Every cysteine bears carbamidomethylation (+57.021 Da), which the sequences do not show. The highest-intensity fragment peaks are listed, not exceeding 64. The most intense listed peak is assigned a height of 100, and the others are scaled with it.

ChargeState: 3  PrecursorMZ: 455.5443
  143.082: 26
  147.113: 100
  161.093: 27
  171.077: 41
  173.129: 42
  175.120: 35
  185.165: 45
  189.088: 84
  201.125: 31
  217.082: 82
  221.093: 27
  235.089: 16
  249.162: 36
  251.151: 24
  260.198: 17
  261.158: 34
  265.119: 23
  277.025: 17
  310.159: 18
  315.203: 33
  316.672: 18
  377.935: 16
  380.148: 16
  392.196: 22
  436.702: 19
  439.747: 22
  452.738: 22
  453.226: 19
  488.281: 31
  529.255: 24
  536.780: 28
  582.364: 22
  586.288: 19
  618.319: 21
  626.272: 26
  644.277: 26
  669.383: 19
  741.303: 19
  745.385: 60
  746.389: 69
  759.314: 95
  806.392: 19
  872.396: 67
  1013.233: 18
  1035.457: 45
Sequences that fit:
1) ISEYIDDHMNK (confident)
Molecular formula: C58H89N15O21S
Theoretical neutral mass: 1363.6078 Da
Intensity explained: 37%
Peak annotations:
ion	m/z
y1	147.113
y6	759.314
y7	872.396
y8	1035.457
a2	173.129
y2	261.158
b2	201.125
y5	644.277
y10++	626.272
y4	529.255
y3	392.196
y7++	436.702
y6-H2O	741.303
internal SEY	380.148

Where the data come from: The sample: organism: Plasmodium falciparum; strain: NF54; extract: streptavidin pull-down of biotinylated proteins; method: nanoLC-MS/MS Orbitrap Exploris 480 DDA positive mode. Enzyme: trypsin. Dissociation method: HCD.